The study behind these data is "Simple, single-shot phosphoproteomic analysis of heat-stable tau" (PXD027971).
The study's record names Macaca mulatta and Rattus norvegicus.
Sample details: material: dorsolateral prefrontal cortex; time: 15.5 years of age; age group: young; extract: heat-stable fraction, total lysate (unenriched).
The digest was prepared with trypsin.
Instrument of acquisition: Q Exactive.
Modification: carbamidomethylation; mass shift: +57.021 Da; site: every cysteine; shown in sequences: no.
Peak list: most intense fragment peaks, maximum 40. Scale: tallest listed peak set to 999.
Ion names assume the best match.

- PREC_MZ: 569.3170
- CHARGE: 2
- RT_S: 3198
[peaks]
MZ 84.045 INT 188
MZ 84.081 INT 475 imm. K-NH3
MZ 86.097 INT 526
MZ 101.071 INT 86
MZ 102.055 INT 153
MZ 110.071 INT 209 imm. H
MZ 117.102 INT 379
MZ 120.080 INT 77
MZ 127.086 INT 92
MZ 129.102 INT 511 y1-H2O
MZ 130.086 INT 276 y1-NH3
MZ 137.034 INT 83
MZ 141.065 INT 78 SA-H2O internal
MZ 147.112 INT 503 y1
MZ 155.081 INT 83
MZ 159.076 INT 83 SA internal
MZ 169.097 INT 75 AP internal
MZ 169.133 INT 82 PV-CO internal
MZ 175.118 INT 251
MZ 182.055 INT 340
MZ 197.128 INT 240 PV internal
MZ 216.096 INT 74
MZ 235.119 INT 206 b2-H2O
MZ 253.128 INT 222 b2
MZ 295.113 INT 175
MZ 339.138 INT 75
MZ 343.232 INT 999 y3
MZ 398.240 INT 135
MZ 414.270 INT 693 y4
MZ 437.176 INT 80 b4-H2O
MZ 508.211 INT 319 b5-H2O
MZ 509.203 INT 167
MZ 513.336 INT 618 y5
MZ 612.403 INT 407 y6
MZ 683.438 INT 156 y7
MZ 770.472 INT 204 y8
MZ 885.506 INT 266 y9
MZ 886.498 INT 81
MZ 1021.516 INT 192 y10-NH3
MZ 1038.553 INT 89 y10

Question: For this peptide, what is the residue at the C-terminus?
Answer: Lysine, i.e. K.

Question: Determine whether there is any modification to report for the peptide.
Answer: Yes. Modification list: oxidation on H2.

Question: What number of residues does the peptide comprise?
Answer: The peptide has 11 residues.

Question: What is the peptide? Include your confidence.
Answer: VH[+15.9949]DSAVVAPVK (confidence 0.90)

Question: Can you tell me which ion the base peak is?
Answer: The signal at m/z 343.232 is annotated y3: the last 3 residues (PVK), charge 1+.

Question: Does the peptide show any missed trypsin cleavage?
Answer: No, none.

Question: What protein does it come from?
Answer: Microtubule associated protein 6 (MAP6, A0A5F8AFI8, Macaca mulatta), residues 672 to 682; it is shared, with other genes numbering 1.

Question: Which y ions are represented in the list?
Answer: y1, y3, y4, y5, y6, y7, y8, y9 and y10.